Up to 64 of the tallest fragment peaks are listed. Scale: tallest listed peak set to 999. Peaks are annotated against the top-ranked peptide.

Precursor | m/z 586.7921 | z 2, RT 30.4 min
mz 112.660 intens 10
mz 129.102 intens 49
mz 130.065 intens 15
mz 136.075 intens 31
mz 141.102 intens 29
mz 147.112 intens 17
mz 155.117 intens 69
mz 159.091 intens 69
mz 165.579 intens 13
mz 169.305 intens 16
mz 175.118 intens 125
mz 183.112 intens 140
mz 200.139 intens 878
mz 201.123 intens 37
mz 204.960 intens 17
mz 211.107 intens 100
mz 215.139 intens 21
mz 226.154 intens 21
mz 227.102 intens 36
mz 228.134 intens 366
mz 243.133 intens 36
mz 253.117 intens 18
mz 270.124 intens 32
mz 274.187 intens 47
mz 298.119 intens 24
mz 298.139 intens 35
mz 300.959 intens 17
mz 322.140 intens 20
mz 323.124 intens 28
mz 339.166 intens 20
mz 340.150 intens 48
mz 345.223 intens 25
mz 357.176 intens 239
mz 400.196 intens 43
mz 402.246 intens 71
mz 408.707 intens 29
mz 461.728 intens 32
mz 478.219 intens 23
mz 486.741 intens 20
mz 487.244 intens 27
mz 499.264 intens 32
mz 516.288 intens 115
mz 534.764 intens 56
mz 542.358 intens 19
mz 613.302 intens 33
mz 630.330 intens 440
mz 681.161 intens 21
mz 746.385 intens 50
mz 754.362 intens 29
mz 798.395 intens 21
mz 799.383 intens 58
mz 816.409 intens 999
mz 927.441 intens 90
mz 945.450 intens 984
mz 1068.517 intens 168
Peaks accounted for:
W immonium	159.09
y1	175.12
a2	200.14
b2-NH3	211.11
int. LE-CO	215.14
b2	228.13
int. LE	243.13
y2	274.19
b3-H2O	339.17
b3-NH3	340.15
y3	345.22
b3	357.18
y7-NH3^2	400.20
y4	402.25
y7^2	408.71
y5-NH3	499.26
y5	516.29
y6-NH3	613.30
y6	630.33
y7-NH3	799.38
y7	816.41
y8-H2O	927.44
y8	945.45
Call: NLEWNNGAVR
Estimated probability: 99%
Molecular formula: C50H77N17O16 | Explained intensity: 81% | Backbone bonds with an ion: 8 of 9 | Protein's organism: Flavobacterium johnsoniae | Neutral mass: 1171.570 Da

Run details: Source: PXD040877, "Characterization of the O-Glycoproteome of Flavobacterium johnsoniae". Species of origin: Flavobacterium johnsoniae UW101. Digestion of the proteins employed trypsin. The data come from Orbitrap Fusion Lumos.